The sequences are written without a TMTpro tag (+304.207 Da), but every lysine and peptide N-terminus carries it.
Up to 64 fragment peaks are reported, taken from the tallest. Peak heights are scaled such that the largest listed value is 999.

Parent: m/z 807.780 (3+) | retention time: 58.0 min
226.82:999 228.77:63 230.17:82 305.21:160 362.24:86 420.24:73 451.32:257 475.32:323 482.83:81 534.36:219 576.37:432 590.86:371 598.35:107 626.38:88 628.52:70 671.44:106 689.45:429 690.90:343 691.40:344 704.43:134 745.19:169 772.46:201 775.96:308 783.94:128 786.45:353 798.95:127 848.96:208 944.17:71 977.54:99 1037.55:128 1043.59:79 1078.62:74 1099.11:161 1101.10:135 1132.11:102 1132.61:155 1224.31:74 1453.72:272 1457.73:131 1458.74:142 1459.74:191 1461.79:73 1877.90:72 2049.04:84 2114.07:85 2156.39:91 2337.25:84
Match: KGGLTDAEWEQM[Oxidation]K
Reliability: confident
Next best: none
PTMs: oxidation on M12
Theoretical neutral mass: 2420.3191 Da
Cleavages seen: 7 of 12
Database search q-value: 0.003
Protein: HD-GYP hydrolase domain containing protein (Bd2325, Q6MKR0)
Peak assignments: 305.21 [tag ion], 451.32 [y1], 482.83 [b4(2+)], 534.36 [y2-CH4SO], 590.86 [b6(2+)], 598.35 [y2], 626.38 [b7(2+)], 690.90 [b8(2+)], 691.40 [b8(2+) isotope], 783.94 [b9(2+)], 786.45 [p-CH4SO(3+)], 977.54 [y5-CH4SO]

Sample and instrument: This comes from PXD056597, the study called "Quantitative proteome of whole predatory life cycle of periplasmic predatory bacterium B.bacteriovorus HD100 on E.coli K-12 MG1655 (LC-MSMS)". The sample comes from Bdellovibrio bacteriovorus HD100. Conditions of this sample: strain: HD100 and K-12 MG1655; material: cell pellet; genotype: wild type; medium: Ca/HEPES buffer. enzyme=trypsin. MS/MS acquired on Orbitrap Fusion Lumos.